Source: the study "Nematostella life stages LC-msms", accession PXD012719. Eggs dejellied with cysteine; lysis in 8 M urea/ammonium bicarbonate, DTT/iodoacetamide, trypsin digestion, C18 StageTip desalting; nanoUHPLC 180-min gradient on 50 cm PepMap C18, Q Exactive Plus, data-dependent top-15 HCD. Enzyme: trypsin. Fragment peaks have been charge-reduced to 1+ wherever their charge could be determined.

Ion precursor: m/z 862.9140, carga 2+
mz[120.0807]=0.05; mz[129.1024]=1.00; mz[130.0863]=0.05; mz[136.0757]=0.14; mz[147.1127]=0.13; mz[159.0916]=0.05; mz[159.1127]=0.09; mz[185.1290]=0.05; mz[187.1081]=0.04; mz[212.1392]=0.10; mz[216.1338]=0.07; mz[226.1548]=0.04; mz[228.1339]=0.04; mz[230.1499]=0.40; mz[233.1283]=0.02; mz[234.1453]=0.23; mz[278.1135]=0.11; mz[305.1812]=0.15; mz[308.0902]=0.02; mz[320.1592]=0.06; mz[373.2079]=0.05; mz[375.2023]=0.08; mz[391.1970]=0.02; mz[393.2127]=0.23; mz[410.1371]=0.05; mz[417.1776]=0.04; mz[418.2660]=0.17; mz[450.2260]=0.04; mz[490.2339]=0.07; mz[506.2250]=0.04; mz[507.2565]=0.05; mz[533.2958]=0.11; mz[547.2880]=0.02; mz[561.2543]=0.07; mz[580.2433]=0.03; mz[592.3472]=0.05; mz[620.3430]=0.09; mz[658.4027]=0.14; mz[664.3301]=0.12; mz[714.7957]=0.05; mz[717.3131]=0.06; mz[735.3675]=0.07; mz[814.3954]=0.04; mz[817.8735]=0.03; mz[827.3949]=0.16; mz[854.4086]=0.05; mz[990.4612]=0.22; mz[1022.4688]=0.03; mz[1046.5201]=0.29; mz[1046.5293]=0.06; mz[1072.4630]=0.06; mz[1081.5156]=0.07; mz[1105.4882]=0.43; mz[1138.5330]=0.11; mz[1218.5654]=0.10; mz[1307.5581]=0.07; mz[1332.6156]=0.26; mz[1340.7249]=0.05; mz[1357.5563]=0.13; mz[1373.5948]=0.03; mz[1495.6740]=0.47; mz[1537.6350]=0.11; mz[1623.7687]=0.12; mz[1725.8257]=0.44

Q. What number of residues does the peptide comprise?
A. 14 residues long.

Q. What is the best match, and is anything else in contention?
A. TKYNIDYYMDLASK (prob. 0.99)

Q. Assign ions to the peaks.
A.
m/z 129.10: y1-18
m/z 130.09: y1-17
m/z 136.08: Y immonium
m/z 147.11: y1
m/z 185.13: internal LA
m/z 212.14: b2-18
m/z 216.13: y2-18
m/z 228.13: internal NI
m/z 230.15: b2
m/z 234.15: y2
m/z 278.11: internal YN
m/z 305.18: y3
m/z 375.20: b3-18
m/z 391.20: internal YNI
m/z 393.21: b3
m/z 410.14: internal YMD
m/z 418.27: y4
m/z 490.23: b4-17
m/z 506.23: internal YNID
m/z 507.26: b4
m/z 533.30: y5
m/z 592.35: a5
m/z 620.34: b5
m/z 664.33: y6
m/z 735.37: b6
m/z 827.39: y7
m/z 854.41: precursor-17(2+)
m/z 990.46: y8
m/z 1105.49: y9
m/z 1218.57: y10
m/z 1307.56: b10
m/z 1332.62: y11
m/z 1495.67: y12
m/z 1623.77: y13

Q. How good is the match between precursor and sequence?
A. Theoretical m/z = 862.9136, thus error = +0.4 ppm.

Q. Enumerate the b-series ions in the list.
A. b2, b3, b4, b5, b6 and b10.

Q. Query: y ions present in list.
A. y1, y2, y3, y4, y5, y6, y7, y8, y9, y10, y11, y12 and y13.